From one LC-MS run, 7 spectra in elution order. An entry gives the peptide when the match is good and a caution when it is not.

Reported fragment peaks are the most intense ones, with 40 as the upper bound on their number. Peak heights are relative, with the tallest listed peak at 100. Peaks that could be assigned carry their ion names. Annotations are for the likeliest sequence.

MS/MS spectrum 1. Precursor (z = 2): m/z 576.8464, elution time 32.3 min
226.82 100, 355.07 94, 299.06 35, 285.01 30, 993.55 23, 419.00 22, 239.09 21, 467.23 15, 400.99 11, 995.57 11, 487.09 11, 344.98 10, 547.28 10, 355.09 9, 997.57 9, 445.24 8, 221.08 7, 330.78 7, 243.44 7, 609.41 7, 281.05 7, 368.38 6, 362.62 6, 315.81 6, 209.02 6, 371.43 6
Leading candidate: unassigned

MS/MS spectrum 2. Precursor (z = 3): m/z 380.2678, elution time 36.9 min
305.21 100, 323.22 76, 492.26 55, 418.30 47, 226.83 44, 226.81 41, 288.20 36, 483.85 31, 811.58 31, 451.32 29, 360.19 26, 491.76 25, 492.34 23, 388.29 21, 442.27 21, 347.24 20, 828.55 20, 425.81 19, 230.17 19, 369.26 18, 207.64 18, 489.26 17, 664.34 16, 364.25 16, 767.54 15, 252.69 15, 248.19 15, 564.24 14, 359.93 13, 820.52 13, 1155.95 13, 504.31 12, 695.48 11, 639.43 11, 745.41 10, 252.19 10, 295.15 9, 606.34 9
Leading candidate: no peptide assigned

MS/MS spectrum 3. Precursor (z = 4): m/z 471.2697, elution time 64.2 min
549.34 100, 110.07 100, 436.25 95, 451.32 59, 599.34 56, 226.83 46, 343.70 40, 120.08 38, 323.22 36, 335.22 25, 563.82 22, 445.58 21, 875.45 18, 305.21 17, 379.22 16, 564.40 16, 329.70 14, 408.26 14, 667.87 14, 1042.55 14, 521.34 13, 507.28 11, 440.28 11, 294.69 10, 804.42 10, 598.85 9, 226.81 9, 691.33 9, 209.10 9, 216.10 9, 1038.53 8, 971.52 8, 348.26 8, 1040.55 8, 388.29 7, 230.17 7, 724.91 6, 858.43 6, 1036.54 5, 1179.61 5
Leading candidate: unidentified

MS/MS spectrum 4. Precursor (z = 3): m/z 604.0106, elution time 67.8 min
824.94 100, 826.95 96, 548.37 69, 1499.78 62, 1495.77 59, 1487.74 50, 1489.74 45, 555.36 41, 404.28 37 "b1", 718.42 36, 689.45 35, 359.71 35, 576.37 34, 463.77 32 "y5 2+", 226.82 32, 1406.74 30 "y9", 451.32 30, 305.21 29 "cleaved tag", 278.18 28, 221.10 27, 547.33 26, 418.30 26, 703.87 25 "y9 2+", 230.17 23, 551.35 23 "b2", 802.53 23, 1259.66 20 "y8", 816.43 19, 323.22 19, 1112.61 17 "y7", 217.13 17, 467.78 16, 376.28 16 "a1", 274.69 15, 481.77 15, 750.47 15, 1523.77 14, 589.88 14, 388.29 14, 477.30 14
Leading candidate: (tmtpro)-VFFGETMSK(tmtpro)R
Est. probability: 65%
Alternatives: anything else [35%]

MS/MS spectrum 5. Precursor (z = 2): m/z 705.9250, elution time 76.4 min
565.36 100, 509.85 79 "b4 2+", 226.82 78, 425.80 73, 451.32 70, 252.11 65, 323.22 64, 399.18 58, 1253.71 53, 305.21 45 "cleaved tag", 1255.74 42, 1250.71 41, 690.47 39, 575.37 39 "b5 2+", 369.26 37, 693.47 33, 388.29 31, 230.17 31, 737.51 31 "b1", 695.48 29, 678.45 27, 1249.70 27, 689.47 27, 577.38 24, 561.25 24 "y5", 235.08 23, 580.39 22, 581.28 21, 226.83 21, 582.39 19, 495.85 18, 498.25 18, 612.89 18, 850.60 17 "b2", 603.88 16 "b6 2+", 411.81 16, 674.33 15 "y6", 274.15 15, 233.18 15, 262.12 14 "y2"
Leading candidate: (tmtpro)-K(tmtpro)IPAMGW
Est. probability: 75%
Alternatives: anything else [25%]

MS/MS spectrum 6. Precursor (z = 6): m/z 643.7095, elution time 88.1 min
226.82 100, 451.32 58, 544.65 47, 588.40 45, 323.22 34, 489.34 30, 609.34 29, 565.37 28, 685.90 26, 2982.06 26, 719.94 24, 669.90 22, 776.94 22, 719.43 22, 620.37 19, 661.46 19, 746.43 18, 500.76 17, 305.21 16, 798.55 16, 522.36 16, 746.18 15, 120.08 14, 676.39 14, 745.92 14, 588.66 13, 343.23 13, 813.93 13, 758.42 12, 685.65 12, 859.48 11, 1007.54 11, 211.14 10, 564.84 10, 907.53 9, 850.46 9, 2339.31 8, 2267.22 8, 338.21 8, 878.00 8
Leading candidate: unassigned

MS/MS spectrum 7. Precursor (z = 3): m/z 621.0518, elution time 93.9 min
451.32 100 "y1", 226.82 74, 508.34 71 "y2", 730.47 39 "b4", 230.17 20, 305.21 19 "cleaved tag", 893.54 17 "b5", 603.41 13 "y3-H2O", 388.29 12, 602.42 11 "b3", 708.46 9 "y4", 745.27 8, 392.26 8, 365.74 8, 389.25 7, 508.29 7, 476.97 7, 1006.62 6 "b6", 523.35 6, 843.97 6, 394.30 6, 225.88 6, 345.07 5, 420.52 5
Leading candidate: (tmtpro)-LLAQYLFSLGK(tmtpro)
Est. probability: 95%
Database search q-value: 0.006
Taxon: Bdellovibrio bacteriovorus

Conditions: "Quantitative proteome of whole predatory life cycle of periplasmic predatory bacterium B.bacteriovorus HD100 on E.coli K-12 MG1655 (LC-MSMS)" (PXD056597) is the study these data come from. Taxon: Bdellovibrio bacteriovorus HD100. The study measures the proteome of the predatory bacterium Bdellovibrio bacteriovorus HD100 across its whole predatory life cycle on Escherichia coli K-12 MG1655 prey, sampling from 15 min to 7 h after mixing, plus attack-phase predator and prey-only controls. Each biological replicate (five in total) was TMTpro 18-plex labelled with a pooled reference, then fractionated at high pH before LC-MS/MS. Proteolytic enzyme: trypsin. Data were collected on Orbitrap Fusion Lumos.